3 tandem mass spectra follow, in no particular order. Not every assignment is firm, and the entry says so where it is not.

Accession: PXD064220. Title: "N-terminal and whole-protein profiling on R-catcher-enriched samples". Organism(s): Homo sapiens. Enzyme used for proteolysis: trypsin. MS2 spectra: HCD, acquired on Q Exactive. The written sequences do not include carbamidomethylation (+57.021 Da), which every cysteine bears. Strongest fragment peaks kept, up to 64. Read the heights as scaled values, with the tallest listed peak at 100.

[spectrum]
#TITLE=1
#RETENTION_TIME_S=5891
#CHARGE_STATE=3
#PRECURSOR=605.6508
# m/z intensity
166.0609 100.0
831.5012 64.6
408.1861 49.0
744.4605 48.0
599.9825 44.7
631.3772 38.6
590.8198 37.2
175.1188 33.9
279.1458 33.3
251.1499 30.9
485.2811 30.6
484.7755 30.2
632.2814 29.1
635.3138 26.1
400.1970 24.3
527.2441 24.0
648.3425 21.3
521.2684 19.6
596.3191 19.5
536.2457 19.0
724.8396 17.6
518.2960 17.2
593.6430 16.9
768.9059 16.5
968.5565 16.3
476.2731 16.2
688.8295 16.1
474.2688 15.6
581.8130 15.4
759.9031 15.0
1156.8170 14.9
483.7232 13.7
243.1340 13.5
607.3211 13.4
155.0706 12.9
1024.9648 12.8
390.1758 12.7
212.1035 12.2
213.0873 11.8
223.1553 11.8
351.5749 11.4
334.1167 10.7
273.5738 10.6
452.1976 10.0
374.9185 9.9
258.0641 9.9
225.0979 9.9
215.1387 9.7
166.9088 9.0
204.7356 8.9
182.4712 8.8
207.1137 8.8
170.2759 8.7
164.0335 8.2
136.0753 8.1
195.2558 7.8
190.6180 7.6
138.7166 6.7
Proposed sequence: [Formyl]-HLEINPDHSIIETLR
P(correct): 85%
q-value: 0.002
Source protein: Heat shock protein HSP 90-alpha (HSP90AA1, P07900)
Location: 633-647
Organism: Homo sapiens
Fragment ions: 166.06 b_1+ | 831.50 y_7+ | 408.19 b_3+ | 744.46 y_6+ | 599.98 parent-NH3+++ | 631.38 y_5+ | 590.82 y_10++ | 175.12 y_1+ | 279.15 b_2+ | 251.15 a_2+ | 485.28 y_8++ isotope | 484.78 y_8++ | 635.31 b_5+ | 527.24 b_9-H2O++ | 521.27 b_4+ | 536.25 b_9++ | 518.30 y_4+ | 768.91 y_13++ | 968.56 y_8+ | 476.27 y_8-NH3++ | 581.81 y_10-H2O++ | 759.90 y_13-H2O++ | 483.72 b_8-H2O++ | 243.13 LE internal | 607.32 a_5+ | 390.18 b_3-H2O+ | 212.10 NP internal | 213.09 PD internal | 225.10 HS internal | 215.14 TL internal

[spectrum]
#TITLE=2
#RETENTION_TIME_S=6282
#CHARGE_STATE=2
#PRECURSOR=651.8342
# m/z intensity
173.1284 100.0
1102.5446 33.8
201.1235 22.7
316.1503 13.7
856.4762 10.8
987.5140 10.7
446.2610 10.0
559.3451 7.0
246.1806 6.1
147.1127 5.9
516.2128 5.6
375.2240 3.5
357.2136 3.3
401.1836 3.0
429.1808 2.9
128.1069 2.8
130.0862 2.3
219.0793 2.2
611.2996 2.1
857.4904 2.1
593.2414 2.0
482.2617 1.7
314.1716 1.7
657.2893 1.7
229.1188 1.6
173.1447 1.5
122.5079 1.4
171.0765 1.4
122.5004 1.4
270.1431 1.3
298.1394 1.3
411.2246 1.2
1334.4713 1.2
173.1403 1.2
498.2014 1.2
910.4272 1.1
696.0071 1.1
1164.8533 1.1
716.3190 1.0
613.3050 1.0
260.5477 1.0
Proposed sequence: SLDMD[Dehydrated]SIIAEVK
P(correct): 70%
Other candidates: SLDMDS[Dehydrated]IIAEVK, 15%
Source protein: Keratin, type II cytoskeletal 8 (KRT8, P05787)
Location: 253-264
Organism: Homo sapiens
Fragment ions, taking the likeliest candidate: 173.13 a_2+ | 1102.54 y_10+ | 201.12 b_2+ | 316.15 b_3+ | 856.48 y_8+ | 987.51 y_9+ | 446.26 y_4+ | 559.35 y_5+ | 246.18 y_2+ | 147.11 y_1+ | 375.22 y_3+ | 357.21 y_3-H2O+ | 429.18 b_4-H2O+ | 130.09 y_1-NH3+ | 314.17 IAE internal | 229.12 LD internal | 298.14 b_3-H2O+ | 411.22 D[Dehydrated]SII internal | 910.43 b_9-H2O+

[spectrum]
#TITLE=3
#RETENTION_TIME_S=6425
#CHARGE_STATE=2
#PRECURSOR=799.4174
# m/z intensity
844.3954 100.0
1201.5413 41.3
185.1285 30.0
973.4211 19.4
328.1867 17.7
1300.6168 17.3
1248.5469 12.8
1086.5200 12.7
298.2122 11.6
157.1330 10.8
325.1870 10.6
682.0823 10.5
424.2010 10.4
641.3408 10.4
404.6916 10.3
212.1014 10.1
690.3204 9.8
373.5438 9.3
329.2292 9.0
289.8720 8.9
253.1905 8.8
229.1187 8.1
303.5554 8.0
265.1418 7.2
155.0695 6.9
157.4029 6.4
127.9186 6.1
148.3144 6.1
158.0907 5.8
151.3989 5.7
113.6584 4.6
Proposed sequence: AILVDLEPGTMD[Dehydrated]SVR
P(correct): 25%
Other candidates: AILVDLEPGT[Dehydrated]MDSVR, 5%; AILVDLEPGTMDS[Dehydrated]VR, 5%
Fragment ions, taking the likeliest candidate: 844.40 y_8+ | 1201.54 y_11+ | 185.13 b_2+ | 328.19 LVD internal | 1300.62 y_12+ | 1086.52 y_10+ | 298.21 b_3+ | 157.13 a_2+ | 690.32 y_6+ | 229.12 DL internal | 158.09 y_1-NH3+